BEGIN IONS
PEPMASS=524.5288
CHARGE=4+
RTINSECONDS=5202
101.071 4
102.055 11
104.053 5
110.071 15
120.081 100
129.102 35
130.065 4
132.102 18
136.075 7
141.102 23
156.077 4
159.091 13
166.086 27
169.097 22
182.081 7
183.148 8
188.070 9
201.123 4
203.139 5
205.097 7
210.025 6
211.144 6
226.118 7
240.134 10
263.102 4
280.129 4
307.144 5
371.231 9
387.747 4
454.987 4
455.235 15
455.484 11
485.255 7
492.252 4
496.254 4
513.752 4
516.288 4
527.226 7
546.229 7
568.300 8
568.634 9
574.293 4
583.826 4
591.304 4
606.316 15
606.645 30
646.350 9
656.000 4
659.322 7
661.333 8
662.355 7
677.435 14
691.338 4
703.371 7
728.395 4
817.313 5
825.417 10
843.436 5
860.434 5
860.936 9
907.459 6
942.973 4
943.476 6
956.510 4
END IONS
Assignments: {"imm(E)": 102.055, "imm(H)": 110.071, "imm(F)": 120.081, "imm(W)": 159.091, "y1": 166.086, "a2": 183.148, "b2": 211.144, "internal PAG": 226.118, "y2-NH3": 263.102, "y2": 280.129, "y17 4+": 496.254, "internal PAGWD": 527.226, "y4": 546.229, "y5": 659.322, "y17 3+": 661.333, "b12 2+": 662.355, "y12 2+": 728.395, "y7-H2O": 825.417, "y7": 843.436, "y15 2+": 907.459, "y16 2+": 942.973, "y16 2+ 13C": 943.476, "y8": 956.510}
Assignment: IPAGWDNEKKIAILHENF, 99%
Formula: C97H147N25O27
Theoretical neutral mass: 2094.0898 Da
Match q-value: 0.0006
Protein: Cytoplasmic dynein 1 light intermediate chain 2 (DYNC1LI2, O43237)
Position in protein: 310-327
Residues whose order the peaks leave open: G4-D6, N7-K10, H15-E16

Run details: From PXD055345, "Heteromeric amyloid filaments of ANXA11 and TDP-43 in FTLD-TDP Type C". The biological source of the sample is Homo sapiens. Sample conditions: material: prefrontal cortex, sarkosyl-insoluble filament extract; clinical group: FTLD-TDP type C; extract: sarkosyl-insoluble, chymotrypsin digest; fraction: 1. Proteins were digested with chymotrypsin. Instrument used: Q Exactive Plus. Fragmentation used: HCD.